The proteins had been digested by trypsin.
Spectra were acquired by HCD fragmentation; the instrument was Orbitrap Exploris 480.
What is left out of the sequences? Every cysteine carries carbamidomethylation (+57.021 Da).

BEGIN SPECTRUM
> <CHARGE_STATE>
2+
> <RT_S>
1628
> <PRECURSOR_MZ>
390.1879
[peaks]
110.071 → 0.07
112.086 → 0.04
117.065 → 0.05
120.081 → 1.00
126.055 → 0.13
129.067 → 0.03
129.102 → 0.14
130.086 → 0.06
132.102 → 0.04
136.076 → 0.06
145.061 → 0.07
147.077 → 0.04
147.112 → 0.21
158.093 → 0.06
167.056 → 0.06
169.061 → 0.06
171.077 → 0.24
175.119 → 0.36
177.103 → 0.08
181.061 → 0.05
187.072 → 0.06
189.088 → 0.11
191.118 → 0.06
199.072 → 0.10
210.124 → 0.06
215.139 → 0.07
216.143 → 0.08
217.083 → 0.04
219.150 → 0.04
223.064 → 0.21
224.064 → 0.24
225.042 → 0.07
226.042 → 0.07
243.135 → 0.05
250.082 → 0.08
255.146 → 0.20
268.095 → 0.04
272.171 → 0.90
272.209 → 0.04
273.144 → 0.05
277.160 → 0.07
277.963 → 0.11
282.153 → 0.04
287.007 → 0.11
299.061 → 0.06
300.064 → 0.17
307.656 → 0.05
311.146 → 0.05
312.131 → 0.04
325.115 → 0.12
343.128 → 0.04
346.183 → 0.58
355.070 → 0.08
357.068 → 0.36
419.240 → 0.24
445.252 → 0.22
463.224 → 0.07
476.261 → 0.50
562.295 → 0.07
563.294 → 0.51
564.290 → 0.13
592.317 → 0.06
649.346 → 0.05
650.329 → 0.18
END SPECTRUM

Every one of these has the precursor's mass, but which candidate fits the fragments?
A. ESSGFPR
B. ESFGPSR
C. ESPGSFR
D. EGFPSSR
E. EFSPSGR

A fits best. Ion matches (b and y): 8 for A, 5 for B, 5 for C, 3 for D and 2 for E.

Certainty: 99%
Peak labels: R-NH3 immonium 112.086 | int SG-CO 117.065 | F immonium 120.081 | int SG 145.061 | y1-NH3 158.093 | y1 175.119 | a2 189.088 | b2-H2O 199.072 | b2 217.083 | y2-NH3 255.146 | y2 272.171 | y5-H2O 2+ 273.144 | y5 2+ 282.153 | b4-H2O 343.128 | y3 419.240 | y4 476.261 | y5 563.294 | y6 650.329
Probably mixed in: EGFVGNR, 2+, precursor 389.70. Ions: b2 187.072 | y3 346.183 | y4 445.252 | y5 592.317 | y6 649.346